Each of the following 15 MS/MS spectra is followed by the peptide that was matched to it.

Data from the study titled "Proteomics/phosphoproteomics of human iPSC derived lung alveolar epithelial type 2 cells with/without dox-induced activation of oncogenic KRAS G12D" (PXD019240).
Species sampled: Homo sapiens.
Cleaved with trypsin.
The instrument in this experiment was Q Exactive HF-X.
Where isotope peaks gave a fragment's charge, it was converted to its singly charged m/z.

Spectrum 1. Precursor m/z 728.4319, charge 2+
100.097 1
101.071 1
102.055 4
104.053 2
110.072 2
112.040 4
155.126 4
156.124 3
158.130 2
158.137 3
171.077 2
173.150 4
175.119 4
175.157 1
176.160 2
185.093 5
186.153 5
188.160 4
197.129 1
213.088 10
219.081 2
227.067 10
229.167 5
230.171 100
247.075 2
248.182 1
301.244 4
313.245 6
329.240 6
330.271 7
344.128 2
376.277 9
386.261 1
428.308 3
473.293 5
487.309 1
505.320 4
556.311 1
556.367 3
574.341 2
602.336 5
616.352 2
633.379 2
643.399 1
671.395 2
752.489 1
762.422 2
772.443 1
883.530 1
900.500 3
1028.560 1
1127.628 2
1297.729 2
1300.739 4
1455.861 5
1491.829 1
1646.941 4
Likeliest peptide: (tmt)-VVQPVMPTSLR
Probability correct: 90%
Precursor error: +0.7 ppm
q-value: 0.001
Measured neutral mass: 1454.849 Da
Identified fragments: 230.171 cleaved tag, 329.240 b1, 1455.861 p, 301.244 a1, 175.119 y1, 900.500 y8, 556.367 b3, 428.308 b2, 1127.628 y10, 104.053 M immonium, 101.071 Q immonium, 752.489 b5, 1028.560 y9, 883.530 b6, 556.311 y5-NH3

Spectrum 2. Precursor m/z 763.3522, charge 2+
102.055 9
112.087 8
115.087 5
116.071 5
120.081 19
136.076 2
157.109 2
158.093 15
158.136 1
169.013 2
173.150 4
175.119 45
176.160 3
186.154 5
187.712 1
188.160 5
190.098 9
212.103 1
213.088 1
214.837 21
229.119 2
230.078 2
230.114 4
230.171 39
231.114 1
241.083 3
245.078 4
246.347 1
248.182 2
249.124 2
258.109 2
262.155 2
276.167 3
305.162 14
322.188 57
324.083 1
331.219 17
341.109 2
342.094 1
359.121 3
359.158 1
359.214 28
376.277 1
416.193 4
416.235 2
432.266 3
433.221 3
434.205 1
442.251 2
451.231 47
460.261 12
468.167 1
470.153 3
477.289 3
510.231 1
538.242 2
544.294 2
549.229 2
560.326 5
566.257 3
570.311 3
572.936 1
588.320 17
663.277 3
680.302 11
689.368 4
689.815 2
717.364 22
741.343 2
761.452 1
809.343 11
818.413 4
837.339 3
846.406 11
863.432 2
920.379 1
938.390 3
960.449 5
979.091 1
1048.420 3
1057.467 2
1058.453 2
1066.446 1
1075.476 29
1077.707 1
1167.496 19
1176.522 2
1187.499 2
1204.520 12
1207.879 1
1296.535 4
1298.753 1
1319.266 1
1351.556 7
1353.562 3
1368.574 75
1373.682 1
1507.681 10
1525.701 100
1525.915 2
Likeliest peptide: (tmt)-ETQEENDEFR
Probability correct: 99%
Precursor error: +0.2 ppm
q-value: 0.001
Measured neutral mass: 1524.690 Da
Identified fragments: 1525.701 p, 322.188 y2, 451.231 y3, 175.119 y1, 230.171 cleaved tag, 1075.476 b7, 359.214 b1, 717.364 b4, 120.081 F immonium, 1167.496 y9, 331.219 a1, 588.320 b3, 158.093 y1-NH3, 305.162 y2-NH3, 460.261 b2, 1204.520 b8, 680.302 y5, 846.406 b5, 809.343 y6, 102.055 E immonium, 112.087 R-NH3 immonium, 960.449 b6, 560.326 a3, 689.368 a4, 818.413 a5, 230.114 internal TQ, 245.078 internal DE, 359.121 internal END, 663.277 y5-NH3, 566.257 y4, 432.266 a2, 938.390 y7, 433.221 y3-H2O, 570.311 b3-H2O, 157.109 y1-H2O, 258.109 internal QE, 230.078 internal ND, 1176.522 a8, 1057.467 b7-H2O, 1058.453 b7-NH3, 341.109 internal END-H2O, 1187.499 b8-NH3, 549.229 y4-NH3, 442.251 b2-H2O, 920.379 y7-H2O, 1066.446 y8, 434.205 y3-NH3, 359.158 internal TQE, 212.103 internal TQ-H2O

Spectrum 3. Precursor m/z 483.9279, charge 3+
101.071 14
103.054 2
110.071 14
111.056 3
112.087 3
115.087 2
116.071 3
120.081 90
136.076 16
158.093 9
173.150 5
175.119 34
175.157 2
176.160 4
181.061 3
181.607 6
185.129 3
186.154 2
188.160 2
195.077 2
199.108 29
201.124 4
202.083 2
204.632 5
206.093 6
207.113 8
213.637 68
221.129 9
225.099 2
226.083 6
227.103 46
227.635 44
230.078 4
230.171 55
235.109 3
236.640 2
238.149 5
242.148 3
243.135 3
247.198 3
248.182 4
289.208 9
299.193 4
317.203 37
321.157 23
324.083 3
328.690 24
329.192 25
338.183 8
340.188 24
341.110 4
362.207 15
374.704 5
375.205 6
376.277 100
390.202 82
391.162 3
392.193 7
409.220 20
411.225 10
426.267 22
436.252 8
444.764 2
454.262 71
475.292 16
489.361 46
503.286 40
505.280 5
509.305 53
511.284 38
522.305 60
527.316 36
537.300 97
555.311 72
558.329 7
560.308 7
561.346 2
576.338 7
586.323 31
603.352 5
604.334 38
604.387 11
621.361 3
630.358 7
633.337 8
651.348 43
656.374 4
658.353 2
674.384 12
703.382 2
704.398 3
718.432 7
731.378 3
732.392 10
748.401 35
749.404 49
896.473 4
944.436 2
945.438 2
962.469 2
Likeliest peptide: (tmt)-SHTFPELAYR
Probability correct: 99%
Precursor error: +0.3 ppm
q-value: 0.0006
Measured neutral mass: 1448.762 Da
Identified fragments: 537.300 b3-H2O, 120.081 F immonium, 555.311 b3, 454.262 b2, 522.305 y4, 230.171 cleaved tag, 227.103 internal PE, 227.635 b2²⁺, 651.348 y5, 317.203 b1, 527.316 a3, 748.401 y6, 175.119 y1, 199.108 internal PE-CO, 340.188 internal PEL, 321.157 y2-NH3, 426.267 a2, 409.220 y3, 136.076 Y immonium, 110.071 H immonium, 411.225 internal PELA, 158.093 y1-NH3, 289.208 a1, 633.337 y5-H2O, 338.183 y2, 207.113 internal AY-CO, 436.252 b2-H2O, 392.193 y3-NH3, 505.280 y4-NH3, 374.704 y6²⁺, 243.135 internal EL, 235.109 internal AY, 731.378 y6-NH3, 112.087 R-NH3 immonium, 185.129 internal LA

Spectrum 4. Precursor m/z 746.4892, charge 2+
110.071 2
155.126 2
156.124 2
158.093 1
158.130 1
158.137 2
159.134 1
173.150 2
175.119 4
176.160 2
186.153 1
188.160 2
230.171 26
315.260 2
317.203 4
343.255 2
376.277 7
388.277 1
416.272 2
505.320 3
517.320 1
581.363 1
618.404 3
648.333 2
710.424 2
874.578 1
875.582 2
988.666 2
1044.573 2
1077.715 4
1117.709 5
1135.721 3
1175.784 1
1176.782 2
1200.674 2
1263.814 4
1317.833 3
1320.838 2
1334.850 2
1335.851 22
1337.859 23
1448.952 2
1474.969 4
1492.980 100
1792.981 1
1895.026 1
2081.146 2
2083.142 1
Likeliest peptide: (tmt)-SVTK(tmt)LEK(tmt)
Probability correct: 90%
Precursor error: -0.1 ppm
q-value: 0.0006
Measured neutral mass: 1490.964 Da
Identified fragments: 230.171 cleaved tag, 376.277 y1, 317.203 b1, 505.320 y2, 618.404 y3, 416.272 b2, 1176.782 y6 M+1, 388.277 a2, 874.578 b4, 1175.784 y6, 517.320 b3

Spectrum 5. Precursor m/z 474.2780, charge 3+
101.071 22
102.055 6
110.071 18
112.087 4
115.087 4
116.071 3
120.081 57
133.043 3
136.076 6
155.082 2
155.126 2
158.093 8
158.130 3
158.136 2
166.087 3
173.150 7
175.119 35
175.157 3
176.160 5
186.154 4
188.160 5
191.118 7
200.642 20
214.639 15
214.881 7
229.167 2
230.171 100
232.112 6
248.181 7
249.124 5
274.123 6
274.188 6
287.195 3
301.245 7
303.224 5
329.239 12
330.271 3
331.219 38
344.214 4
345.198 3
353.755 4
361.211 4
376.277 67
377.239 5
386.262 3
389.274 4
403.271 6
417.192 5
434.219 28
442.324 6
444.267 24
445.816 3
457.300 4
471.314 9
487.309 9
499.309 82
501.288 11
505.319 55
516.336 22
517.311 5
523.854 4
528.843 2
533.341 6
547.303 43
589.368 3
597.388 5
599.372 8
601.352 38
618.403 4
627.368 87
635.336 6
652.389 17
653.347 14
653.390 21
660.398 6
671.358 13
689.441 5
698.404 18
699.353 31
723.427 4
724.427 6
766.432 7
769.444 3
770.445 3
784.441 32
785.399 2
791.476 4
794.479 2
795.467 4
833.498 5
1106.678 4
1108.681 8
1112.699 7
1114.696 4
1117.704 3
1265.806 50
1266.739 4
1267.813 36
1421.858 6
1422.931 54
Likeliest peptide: (tmt)-TPAQAAFEK(tmt)
Probability correct: 99%
Precursor error: -0.4 ppm
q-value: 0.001
Measured neutral mass: 1419.812 Da
Identified fragments: 230.171 cleaved tag, 627.368 b4, 499.309 b3, 376.277 y1, 120.081 F immonium, 505.319 y2, 331.219 b1, 101.071 Q immonium, 698.404 b5, 652.389 y3, 487.309 y2-H2O, 471.314 a3, 599.372 a4, 102.055 E immonium, 303.224 a1, 723.427 y4, 769.444 b6

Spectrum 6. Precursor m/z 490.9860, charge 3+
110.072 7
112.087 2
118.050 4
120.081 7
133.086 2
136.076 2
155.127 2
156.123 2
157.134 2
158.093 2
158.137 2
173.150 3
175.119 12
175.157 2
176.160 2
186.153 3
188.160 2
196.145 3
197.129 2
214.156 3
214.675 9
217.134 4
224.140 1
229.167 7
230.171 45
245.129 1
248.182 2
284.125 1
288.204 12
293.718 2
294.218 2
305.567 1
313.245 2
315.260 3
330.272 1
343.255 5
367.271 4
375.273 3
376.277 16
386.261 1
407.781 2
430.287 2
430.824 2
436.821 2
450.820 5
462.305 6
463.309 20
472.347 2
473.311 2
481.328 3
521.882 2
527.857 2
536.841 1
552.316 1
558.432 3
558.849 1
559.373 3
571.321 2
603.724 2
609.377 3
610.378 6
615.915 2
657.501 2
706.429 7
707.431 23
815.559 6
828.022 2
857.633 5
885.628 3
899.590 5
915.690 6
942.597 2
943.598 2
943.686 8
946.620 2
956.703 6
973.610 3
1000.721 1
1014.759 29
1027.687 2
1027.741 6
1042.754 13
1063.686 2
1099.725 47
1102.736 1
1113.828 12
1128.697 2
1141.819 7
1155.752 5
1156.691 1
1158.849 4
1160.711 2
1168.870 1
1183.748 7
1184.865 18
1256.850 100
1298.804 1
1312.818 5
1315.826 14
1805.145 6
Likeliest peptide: (tmt)-LLSK(tmt)PGELR
Probability correct: 90%
Precursor error: +1.8 ppm
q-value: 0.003
Measured neutral mass: 1469.936 Da
Identified fragments: 230.171 cleaved tag, 175.119 y1, 288.204 y2, 1183.748 b7, 1155.752 a7, 450.820 b4²⁺, 343.255 b1, 315.260 a1, 1128.697 y8, 112.087 R-NH3 immonium, 158.093 y1-NH3, 571.321 y5, 527.857 b6²⁺

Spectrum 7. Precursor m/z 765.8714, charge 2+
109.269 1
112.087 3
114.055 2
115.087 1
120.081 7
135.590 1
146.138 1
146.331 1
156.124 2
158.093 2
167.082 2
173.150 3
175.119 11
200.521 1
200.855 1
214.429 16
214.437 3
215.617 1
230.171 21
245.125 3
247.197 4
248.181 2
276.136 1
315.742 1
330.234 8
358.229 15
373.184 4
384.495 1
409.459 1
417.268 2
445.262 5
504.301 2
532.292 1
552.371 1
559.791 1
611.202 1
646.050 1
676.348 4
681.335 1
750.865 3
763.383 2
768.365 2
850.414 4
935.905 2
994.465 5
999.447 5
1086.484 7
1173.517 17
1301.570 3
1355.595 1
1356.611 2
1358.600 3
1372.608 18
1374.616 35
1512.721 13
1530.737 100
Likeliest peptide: (tmt)-QSSGSSSSGFGASR
Probability correct: 99%
Precursor error: +0.6 ppm
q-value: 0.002
Measured neutral mass: 1529.728 Da
Identified fragments: 1530.737 p, 230.171 cleaved tag, 1173.517 y13, 358.229 b1, 175.119 y1, 330.234 a1, 1086.484 y12, 120.081 F immonium, 445.262 b2, 994.465 b9, 999.447 y11, 850.414 b7, 373.184 y4-NH3, 676.348 b5, 245.125 y2-NH3, 112.087 R-NH3 immonium, 504.301 a3, 158.093 y1-NH3, 763.383 b6, 417.268 a2, 768.365 y8, 532.292 b3, 681.335 y7, 276.136 internal FGA

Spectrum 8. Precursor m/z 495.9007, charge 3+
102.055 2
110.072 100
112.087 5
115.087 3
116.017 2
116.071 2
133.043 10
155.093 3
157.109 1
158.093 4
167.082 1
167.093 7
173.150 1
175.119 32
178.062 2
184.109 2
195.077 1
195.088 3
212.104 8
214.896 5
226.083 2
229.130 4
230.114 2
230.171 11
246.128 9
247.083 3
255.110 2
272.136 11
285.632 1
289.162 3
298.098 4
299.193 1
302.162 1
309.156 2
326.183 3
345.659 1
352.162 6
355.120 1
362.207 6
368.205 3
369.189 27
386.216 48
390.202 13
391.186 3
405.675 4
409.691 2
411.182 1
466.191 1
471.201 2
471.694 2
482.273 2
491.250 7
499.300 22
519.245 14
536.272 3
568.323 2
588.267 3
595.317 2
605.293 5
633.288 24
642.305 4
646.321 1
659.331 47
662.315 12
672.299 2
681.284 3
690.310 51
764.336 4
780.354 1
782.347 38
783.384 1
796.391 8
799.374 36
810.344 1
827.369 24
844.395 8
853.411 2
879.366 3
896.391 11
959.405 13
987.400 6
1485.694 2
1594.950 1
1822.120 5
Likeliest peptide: (tmt)-C(cam)ENGHC(cam)IPNR
Probability correct: 99%
Precursor error: -0.9 ppm
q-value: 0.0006
Measured neutral mass: 1484.680 Da
Identified fragments: 110.072 H immonium, 690.310 b4, 386.216 y3, 659.331 y5, 799.374 a5, 175.119 y1, 369.189 y3-NH3, 633.288 b3, 827.369 b5, 499.300 y4, 519.245 b2, 390.202 b1, 959.405 a6, 662.315 a4, 272.136 y2-NH3, 230.171 cleaved tag, 133.043 C(cam) immonium, 212.104 internal PN, 796.391 y6, 491.250 a2, 167.093 internal GH-CO, 362.207 a1, 987.400 b6, 112.087 R-NH3 immonium, 605.293 a3, 158.093 y1-NH3, 642.305 y5-NH3, 298.098 internal HC(cam), 405.675 b5-NH3²⁺, 195.088 internal GH, 289.162 y2, 368.205 y3-H2O, 1485.694 p, 672.299 b4-H2O, 184.109 internal PN-CO, 482.273 y4-NH3, 102.055 E immonium, 853.411 y7, 157.109 y1-H2O, 411.182 internal HC(cam)I, 355.120 internal GHC(cam), 810.344 b5-NH3

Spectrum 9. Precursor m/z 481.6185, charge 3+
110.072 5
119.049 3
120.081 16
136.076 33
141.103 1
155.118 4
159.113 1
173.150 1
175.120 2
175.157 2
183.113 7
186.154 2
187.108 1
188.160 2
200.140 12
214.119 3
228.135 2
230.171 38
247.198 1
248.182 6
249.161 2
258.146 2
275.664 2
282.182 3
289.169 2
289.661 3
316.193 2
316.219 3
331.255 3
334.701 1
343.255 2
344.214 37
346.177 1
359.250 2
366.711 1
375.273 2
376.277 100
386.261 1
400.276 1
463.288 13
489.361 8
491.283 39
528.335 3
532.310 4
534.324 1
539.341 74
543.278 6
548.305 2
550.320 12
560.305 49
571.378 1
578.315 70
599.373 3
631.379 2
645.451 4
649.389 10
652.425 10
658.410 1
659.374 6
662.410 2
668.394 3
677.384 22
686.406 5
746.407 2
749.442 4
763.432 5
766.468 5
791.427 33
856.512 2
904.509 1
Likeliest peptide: (tmt)-NFSVNLYK(tmt)
Probability correct: 99%
Precursor error: +0.1 ppm
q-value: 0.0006
Measured neutral mass: 1441.834 Da
Identified fragments: 376.277 y1, 539.341 y2, 578.315 b3, 560.305 b3-H2O, 491.283 b2, 230.171 cleaved tag, 344.214 b1, 791.427 b5, 136.076 Y immonium, 677.384 b4, 120.081 F immonium, 463.288 a2, 200.140 internal NL-CO, 550.320 y7²⁺, 649.389 a4, 652.425 y3, 659.374 b4-H2O, 766.468 y4, 763.432 a5, 749.442 y4-NH3, 316.219 a1, 214.119 internal VN, 359.250 y1-NH3, 228.135 internal NL, 159.113 internal SV-CO, 187.108 internal SV, 904.509 b6

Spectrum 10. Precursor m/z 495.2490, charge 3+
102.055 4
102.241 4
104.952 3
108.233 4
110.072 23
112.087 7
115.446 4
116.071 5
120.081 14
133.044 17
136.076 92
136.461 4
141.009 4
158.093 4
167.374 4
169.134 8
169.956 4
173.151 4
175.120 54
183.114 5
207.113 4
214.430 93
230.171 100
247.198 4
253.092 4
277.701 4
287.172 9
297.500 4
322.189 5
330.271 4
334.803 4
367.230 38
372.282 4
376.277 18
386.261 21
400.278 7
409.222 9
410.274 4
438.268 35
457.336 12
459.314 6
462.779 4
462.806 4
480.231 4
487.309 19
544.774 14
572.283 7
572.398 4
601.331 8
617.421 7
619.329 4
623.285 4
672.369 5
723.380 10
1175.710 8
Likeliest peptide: (tmt)-HAYC(cam)SNLSFR
Probability correct: 99%
Precursor error: +0.7 ppm
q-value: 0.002
Measured neutral mass: 1482.725 Da
Identified fragments: 230.171 cleaved tag, 136.076 Y immonium, 175.120 y1, 367.230 b1, 438.268 b2, 110.072 H immonium, 133.044 C(cam) immonium, 120.081 F immonium, 723.380 y6, 409.222 y3, 601.331 b3, 112.087 R-NH3 immonium, 322.189 y2, 158.093 y1-NH3, 410.274 a2

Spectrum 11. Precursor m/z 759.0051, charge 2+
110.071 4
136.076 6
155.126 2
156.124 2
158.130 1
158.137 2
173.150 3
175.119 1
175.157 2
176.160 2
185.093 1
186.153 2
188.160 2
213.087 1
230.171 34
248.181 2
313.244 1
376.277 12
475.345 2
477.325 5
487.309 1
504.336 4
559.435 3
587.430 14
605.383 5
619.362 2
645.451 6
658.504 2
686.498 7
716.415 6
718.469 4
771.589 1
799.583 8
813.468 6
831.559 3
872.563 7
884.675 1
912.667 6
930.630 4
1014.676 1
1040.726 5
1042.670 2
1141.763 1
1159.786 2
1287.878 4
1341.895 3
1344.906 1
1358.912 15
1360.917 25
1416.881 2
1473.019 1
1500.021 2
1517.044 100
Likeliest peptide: (tmt)-K(tmt)VADGLVK(tmt)
Probability correct: 95%
Precursor error: -0.0 ppm
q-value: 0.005
Measured neutral mass: 1515.996 Da
Identified fragments: 230.171 cleaved tag, 587.430 b1, 376.277 y1, 872.563 b4, 686.498 b2, 645.451 y4, 559.435 a1, 658.504 a2, 475.345 y2, 1042.670 b6, 1014.676 a6

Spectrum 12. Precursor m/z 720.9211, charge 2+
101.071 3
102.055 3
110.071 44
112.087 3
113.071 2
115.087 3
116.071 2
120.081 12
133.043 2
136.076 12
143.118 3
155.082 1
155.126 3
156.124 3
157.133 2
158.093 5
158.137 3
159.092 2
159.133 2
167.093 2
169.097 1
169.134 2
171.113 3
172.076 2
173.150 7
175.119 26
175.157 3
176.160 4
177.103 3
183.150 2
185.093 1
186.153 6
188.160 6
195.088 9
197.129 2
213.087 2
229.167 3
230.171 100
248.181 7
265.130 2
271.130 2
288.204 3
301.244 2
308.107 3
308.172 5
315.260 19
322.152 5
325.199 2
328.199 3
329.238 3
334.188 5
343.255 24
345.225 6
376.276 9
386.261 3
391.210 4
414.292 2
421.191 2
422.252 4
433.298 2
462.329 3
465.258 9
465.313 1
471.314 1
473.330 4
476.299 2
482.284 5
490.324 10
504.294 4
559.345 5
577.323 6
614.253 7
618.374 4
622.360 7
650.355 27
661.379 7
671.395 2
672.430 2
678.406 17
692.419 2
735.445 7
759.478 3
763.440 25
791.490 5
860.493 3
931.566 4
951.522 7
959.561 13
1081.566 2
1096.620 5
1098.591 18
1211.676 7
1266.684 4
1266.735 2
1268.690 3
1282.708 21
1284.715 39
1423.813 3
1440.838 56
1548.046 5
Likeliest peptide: (tmt)-LFC(cam)IPVHGIR
Probability correct: 99%
Precursor error: +0.2 ppm
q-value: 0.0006
Measured neutral mass: 1439.828 Da
Identified fragments: 230.171 cleaved tag, 1440.838 p, 110.071 H immonium, 650.355 b3, 175.119 y1, 763.440 b4, 343.255 b1, 315.260 a1, 1098.591 y9, 678.406 y6, 959.561 b6, 120.081 F immonium, 490.324 b2, 465.258 y4-NH3, 195.088 internal HG, 661.379 y6-NH3, 735.445 a4, 622.360 a3, 951.522 y8, 345.225 y3, 577.323 b8²⁺, 482.284 y4, 308.172 internal HGI, 158.093 y1-NH3, 334.188 internal PVH, 1096.620 b7, 791.490 y7, 504.294 internal PVHGI, 391.210 internal PVHG, 931.566 a6, 860.493 b5, 171.113 internal GI, 308.107 internal FC(cam), 112.087 R-NH3 immonium, 288.204 y2, 328.199 y3-NH3, 462.329 a2, 143.118 internal GI-CO, 169.134 internal PV-CO, 133.043 C(cam) immonium, 167.093 internal HG-CO, 421.191 internal FC(cam)I, 1081.566 y9-NH3, 197.129 internal PV, 1266.735 b9

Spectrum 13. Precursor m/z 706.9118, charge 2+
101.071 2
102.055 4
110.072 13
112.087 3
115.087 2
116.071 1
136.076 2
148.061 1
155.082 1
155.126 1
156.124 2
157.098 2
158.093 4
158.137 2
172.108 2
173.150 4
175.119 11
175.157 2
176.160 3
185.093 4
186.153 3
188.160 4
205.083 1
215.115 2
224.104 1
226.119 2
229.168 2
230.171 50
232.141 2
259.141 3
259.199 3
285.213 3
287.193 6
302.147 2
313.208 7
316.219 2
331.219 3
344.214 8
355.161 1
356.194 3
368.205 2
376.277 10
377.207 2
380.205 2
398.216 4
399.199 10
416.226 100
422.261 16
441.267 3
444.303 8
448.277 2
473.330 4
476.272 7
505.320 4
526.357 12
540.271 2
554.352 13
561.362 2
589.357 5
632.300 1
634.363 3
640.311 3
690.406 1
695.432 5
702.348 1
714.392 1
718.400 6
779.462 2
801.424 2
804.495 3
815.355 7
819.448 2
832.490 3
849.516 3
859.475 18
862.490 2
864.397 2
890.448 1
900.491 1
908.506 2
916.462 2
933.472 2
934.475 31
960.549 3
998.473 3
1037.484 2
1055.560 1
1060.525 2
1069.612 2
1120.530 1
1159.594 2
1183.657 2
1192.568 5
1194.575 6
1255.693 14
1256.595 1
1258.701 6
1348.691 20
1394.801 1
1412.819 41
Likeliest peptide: (tmt)-GGPLPQEEK(tmt)
Probability correct: 90%
Precursor error: +1.0 ppm
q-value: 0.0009
Measured neutral mass: 1411.809 Da
Identified fragments: 230.171 cleaved tag, 1412.819 p, 859.475 y5, 554.352 b4, 526.357 a4, 376.277 y1, 344.214 b2, 287.193 b1, 505.320 y2, 102.055 E immonium, 634.363 y3, 441.267 b3, 259.199 a1, 316.219 a2, 908.506 b7, 101.071 Q immonium, 1069.612 y7, 779.462 b6

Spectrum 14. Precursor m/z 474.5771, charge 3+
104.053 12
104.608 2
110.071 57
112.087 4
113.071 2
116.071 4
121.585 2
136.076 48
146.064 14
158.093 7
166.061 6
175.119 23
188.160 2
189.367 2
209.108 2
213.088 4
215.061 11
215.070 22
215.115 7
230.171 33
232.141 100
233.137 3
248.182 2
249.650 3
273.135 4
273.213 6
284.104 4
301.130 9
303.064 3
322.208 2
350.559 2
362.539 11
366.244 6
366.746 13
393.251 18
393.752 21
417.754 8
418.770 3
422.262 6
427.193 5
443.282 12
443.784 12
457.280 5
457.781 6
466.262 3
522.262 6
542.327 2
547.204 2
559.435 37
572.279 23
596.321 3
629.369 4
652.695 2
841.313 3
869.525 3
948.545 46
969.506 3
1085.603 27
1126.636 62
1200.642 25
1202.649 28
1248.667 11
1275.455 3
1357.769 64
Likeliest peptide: (ac)-MYHNSSQK(tmt)R
Probability correct: 95%
Precursor error: +0.7 ppm
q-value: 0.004
Measured neutral mass: 1420.709 Da
Identified fragments: 110.071 H immonium, 136.076 Y immonium, 948.545 y6, 230.171 cleaved tag, 1085.603 y7, 175.119 y1, 146.064 a1, 104.053 M immonium, 362.539 y7³⁺, 1248.667 y8, 417.754 y5²⁺, 158.093 y1-NH3, 112.087 R-NH3 immonium, 466.262 y6-NH3²⁺, 322.208 y3-NH3²⁺

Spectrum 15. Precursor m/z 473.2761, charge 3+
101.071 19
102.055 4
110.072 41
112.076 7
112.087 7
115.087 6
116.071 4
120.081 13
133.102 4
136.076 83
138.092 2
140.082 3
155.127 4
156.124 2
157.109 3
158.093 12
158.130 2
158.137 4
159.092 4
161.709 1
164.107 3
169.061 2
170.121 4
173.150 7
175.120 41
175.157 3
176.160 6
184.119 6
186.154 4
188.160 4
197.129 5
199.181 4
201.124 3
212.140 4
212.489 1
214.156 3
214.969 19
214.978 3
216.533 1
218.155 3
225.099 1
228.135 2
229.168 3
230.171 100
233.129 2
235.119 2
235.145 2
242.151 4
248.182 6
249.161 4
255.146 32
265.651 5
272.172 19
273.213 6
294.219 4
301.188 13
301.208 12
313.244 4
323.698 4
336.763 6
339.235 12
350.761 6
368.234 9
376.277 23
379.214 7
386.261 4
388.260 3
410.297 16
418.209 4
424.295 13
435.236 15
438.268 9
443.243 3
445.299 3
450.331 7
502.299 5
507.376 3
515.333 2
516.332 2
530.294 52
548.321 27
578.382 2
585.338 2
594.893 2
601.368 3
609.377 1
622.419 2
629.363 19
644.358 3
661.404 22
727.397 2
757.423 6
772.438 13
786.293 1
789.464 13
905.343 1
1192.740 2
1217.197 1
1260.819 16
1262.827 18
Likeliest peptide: (tmt)-HYVQLLYPR
Probability correct: 99%
Precursor error: -1.1 ppm
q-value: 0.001
Measured neutral mass: 1416.806 Da
Identified fragments: 230.171 cleaved tag, 136.076 Y immonium, 530.294 b2, 175.120 y1, 110.072 H immonium, 255.146 y2-NH3, 548.321 y4, 661.404 y5, 272.172 y2, 101.071 Q immonium, 629.363 b3, 435.236 y3, 772.438 y6-NH3, 789.464 y6, 339.235 a1, 158.093 y1-NH3, 379.214 b4²⁺, 112.087 R-NH3 immonium, 757.423 b4, 184.119 b1²⁺, 265.651 b2²⁺, 502.299 a2, 418.209 y3-NH3, 242.151 internal QL, 157.109 y1-H2O, 214.156 internal QL-CO, 601.368 a3, 228.135 internal VQ